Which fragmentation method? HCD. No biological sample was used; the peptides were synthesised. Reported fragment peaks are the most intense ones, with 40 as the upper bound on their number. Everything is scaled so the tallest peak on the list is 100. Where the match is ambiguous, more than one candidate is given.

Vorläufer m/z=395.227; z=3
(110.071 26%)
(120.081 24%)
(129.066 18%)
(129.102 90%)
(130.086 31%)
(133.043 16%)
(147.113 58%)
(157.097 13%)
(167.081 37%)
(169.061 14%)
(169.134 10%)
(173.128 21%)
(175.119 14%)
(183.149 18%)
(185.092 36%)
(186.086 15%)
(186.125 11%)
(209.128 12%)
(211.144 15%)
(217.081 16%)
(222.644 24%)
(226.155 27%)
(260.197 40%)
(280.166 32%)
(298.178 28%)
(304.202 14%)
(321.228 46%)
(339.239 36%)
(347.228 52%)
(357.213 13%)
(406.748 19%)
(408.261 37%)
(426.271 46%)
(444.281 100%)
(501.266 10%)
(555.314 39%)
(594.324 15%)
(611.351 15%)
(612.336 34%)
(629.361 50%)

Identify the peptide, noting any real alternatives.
{"KPLSEGQPSLK": "99%"}

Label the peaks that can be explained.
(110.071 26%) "?"
(120.081 24%) "?"
(129.066 18%) "?"
(129.102 90%) "y1-H2O"
(130.086 31%) "y1-NH3"
(133.043 16%) "?"
(147.113 58%) "y1"
(157.097 13%) "internal-PS-CO"
(167.081 37%) "internal-PS-H2O"
(169.061 14%) "?"
(169.134 10%) "?"
(173.128 21%) "?"
(175.119 14%) "?"
(183.149 18%) "internal-PL-CO"
(185.092 36%) "internal-PS"
(186.086 15%) "internal-GQ"
(186.125 11%) "?"
(209.128 12%) "b2-NH3"
(211.144 15%) "internal-PL"
(217.081 16%) "internal-SE"
(222.644 24%) "y4++"
(226.155 27%) "b2"
(260.197 40%) "y2"
(280.166 32%) "internal-PLS-H2O"
(298.178 28%) "internal-PLS"
(304.202 14%) "?"
(321.228 46%) "b3-H2O"
(339.239 36%) "b3"
(347.228 52%) "y3"
(357.213 13%) "?"
(406.748 19%) "?"
(408.261 37%) "b4-H2O"
(426.271 46%) "b4"
(444.281 100%) "y4"
(501.266 10%) "?"
(555.314 39%) "b5"
(594.324 15%) "b6-H2O"
(611.351 15%) "y6-H2O"
(612.336 34%) "b6"
(629.361 50%) "y6"